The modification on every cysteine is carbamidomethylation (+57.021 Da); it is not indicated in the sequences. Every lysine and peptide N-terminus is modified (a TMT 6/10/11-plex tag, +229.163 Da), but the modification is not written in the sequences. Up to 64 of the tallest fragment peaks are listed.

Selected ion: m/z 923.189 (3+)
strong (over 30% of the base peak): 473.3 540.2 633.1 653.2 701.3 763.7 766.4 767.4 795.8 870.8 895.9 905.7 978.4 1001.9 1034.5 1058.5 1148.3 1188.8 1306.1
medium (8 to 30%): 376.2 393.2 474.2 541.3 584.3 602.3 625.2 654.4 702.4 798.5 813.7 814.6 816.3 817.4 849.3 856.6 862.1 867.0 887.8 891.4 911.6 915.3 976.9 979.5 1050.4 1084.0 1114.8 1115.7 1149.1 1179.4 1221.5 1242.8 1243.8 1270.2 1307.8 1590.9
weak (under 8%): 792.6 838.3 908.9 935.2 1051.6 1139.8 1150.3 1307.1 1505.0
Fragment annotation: 376.2 [y1], 393.2 [b1], 473.3 [y2], 474.2 [y2 13C], 540.2 [b2], 541.3 [b2 13C], 584.3 [y3-H2O], 602.3 [y3], 653.2 [b3], 654.4 [b3 13C], 701.3 [y4], 702.4 [y4 13C], 763.7 [b11^2], 766.4 [b4], 767.4 [b4 13C], 795.8 [y12^2], 798.5 [y5-H2O], 813.7 [b12^2], 816.3 [y5], 817.4 [y5 13C], 870.8 [b13^2], 895.9 [y14^2], 915.3 [y6], 976.9 [b15^2], 978.4 [b6], 979.5 [b6 13C], 1001.9 [y16^2], 1034.5 [b16^2], 1058.5 [y17^2], 1084.0 [b17^2], 1114.8 [y18^2], 1148.3 [b18^2], 1242.8 [y9], 1243.8 [y9 13C]
Proposed peptide: YFILPDSLPLDTLLVDVEPK + a sodium ion in place of a proton (+21.982 Da) (site open) (confidence 90%)
Protein match: Small nuclear ribonucleoprotein Sm D1 (SNRPD1, P62314); Position in protein: 67-86; Species: Homo sapiens

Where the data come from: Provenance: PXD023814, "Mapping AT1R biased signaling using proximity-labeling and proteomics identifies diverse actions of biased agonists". Taxon: Homo sapiens. The sample: material: cells (streptavidin-enriched proximity-labeled proteins); genotype: doxycycline-inducible AT1R-APEX overexpression; extract: biotin-streptavidin enrichment; method: TMT multiplexed labeling, Orbitrap. Proteolysis: trypsin. Tandem mass spectra were obtained by CID. MS2 resolution: low (0.5 m/z tolerance).